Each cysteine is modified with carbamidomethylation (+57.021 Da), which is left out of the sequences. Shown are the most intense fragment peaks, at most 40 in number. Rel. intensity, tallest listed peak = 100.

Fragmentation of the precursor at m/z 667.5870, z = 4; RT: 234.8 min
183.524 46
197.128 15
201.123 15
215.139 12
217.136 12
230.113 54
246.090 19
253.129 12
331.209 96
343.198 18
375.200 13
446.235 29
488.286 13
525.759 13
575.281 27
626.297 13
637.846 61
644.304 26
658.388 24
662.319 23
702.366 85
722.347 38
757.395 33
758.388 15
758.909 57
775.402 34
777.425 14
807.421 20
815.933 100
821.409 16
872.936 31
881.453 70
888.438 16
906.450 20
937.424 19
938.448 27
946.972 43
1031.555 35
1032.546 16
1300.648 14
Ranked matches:
1. TQLTSMLMMNLESRPVIFEDVGR	0.99
Elemental formula: C114H191N31O36S3
Error: -1.5 ppm
Matched intensity: 77%
Cleavages seen: 14 of 22
Protein: Mitochondrial-processing peptidase subunit alpha (PMPCA, Q10713)
Position in protein: 429-451
Observed mass: 2666.319 Da
Stretches of unproven order: T1-Q2, T4-M6, S13-R14, P15-I17, V21-R23
Annotation: y_14 2+ at 815.933 | y_3 at 331.209 | y_12 2+ at 702.366 | y_15 2+ at 881.453 | y_11 2+ at 637.846 | y_13 2+ at 758.909 | b_2 at 230.113 | y_16 2+ at 946.972 | y_6 at 722.347 | y_9 at 1031.555 | b_7 at 775.402 | b_7-H2O at 757.395 | y_15-NH3 2+ at 872.936 | y_4 at 446.235 | y_5 at 575.281 | b_6-H2O at 644.304 | b_6 at 662.319 | y_14-NH3 2+ at 807.421 | b_8 at 906.450 | MN internal at 246.090 | b_3 at 343.198 | b_8-H2O at 888.438 | PV internal at 197.128 | LT internal at 215.139

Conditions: The sample comes from Homo sapiens. Sample details: material: high-grade serous ovarian tumour tissue; clinical group: high-grade serous ovarian cancer. The digesting enzyme was trypsin. Ions fragmented via HCD.